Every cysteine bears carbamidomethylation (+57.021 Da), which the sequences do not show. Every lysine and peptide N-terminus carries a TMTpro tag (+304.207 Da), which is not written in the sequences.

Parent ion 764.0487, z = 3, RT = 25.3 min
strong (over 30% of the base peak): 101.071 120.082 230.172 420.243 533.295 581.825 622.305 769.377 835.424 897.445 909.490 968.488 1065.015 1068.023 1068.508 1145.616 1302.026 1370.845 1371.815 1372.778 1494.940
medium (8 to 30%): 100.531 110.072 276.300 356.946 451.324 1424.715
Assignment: DSDFQACPPPTPTRPGSR
How sure: 0.90
PTMs: only the fixed ones; Formula: C91[13C]7H153N27[15N]2O32S; Mass error: +4.8 ppm; Matched intensity: 44%; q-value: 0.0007; Source protein: Reticulon-4 receptor-like 2 (Rtn4rl2, Q7M6Z0); Location: 304-321; Protein's organism: Mus musculus; Order taken from the database: S2-D3, P9-R18
Ion assignments:
ion	m/z
b3	622.31
Imm-F	120.08
y11^2	581.83
b5	897.45
b4	769.38
y11-17	1145.62
b6	968.49
y10^2	533.30
Imm-Q	101.07
b1	420.24

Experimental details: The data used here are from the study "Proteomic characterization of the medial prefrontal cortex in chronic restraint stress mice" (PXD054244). The sample was sourced from Mus musculus. Recorded for this sample: material: medial prefrontal cortex. The proteins were cleaved with trypsin. Measured on Orbitrap Fusion Lumos.